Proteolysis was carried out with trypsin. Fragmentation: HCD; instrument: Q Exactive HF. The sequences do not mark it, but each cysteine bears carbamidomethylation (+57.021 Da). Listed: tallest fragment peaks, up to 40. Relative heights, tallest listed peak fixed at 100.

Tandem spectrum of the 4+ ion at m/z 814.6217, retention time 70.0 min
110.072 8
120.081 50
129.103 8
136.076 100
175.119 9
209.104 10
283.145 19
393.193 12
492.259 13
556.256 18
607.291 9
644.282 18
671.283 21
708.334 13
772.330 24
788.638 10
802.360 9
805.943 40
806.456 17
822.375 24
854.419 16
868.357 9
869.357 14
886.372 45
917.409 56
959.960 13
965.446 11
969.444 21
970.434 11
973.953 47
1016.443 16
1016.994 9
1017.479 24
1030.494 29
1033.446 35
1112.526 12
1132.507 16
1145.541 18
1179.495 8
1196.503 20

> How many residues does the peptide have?
28 residues in total.

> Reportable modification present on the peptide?
Yes, specifically oxidation on M27.

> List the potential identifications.
FTGHNSPLYQGSKDEGDLIYFNTDYAM[+15.9949]R (0.99)

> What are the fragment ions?
136.076 immonium Y
917.409 b17^2
120.081 immonium F
973.953 b18^2
886.372 y7
1033.446 y8
1030.494 b19^2
772.330 y6
1017.479 b9
822.375 b15-H2O^2
969.444 y8-CH4SO
671.283 y5
1196.503 y9
1145.541 b10
556.256 y4
644.282 b6
1132.507 y9-CH4SO
854.419 b8
869.357 y7-NH3
492.259 y4-CH4SO
708.334 y6-CH4SO
393.193 y3
965.446 b18-NH3^2
175.119 y1
868.357 y7-H2O
110.072 immonium H

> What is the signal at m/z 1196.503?
The annotation at m/z 1196.503 is y9, which stands for the last 9 residues (YFNTDYAMR), charge 1+.

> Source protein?
Chitinase, acidic.3 isoform X1 (chia.3, A0AC58GPZ0), residues 221 to 248.

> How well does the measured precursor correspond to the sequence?
Error -1.2 ppm vs. calculated m/z 814.6226.